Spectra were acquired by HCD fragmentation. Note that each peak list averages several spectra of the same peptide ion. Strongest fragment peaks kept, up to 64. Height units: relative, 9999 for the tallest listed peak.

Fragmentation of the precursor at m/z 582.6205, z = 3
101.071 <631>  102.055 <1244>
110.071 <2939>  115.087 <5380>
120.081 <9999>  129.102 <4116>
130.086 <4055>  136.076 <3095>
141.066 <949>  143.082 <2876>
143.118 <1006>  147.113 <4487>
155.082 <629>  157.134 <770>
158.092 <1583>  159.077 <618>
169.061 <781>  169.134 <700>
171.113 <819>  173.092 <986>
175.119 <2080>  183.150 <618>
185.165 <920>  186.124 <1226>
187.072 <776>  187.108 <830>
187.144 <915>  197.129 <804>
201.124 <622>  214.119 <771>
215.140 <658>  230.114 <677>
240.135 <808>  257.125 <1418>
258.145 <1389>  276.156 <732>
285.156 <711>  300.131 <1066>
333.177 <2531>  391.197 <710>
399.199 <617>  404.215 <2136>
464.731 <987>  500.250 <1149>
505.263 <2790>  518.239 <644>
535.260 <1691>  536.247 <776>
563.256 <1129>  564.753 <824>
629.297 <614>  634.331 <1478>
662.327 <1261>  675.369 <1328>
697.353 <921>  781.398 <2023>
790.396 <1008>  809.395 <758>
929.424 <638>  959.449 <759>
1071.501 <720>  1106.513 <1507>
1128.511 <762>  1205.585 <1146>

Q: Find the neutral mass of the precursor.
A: With 1.00728 as the proton mass, (m/z − 1.00728) × 3 = 1744.840 Da.

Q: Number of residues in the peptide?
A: 17 residues long.

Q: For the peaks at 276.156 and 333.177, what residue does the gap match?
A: Gap 57.021: glycine (G), residue mass 57.021.

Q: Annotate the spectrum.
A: y(1) (147.113); y(2) (276.156); y(3) (333.177); y(4) (404.215); y(5) (505.263); y(7) (675.369); y(9) (959.449); y(10) (1106.513); y(11) (1205.585); y(15)+++ (535.260); b(2) (143.082); b(3) (257.125); b(11) (1128.511); y(1)-H2O (129.102); y(1)-NH3 (130.086); y(2)-H2O (258.145); a(2) (115.087); int(GI-CO) (143.118); int(TA-H2O) (155.082); int(GE-CO) (159.077); int(GE-H2O) (169.061); int(GI) (171.113); int(TA) (173.092); int(NV-CO) (186.124); int(GE) (187.072); int(IT-CO) (187.144); int(IT-H2O) (197.129); int(NV) (214.119); int(IT) (215.140); int(TAG) (230.114); int(ANV) (285.156); int(NAN) (300.131); int(NANV) (399.199); immonium E (102.055); immonium F (120.081)

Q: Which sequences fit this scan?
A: AANANVVFFDGITAGEK and a sodium ion in place of a proton (+21.982 Da), position not fixed by the fragments
Confidence: confident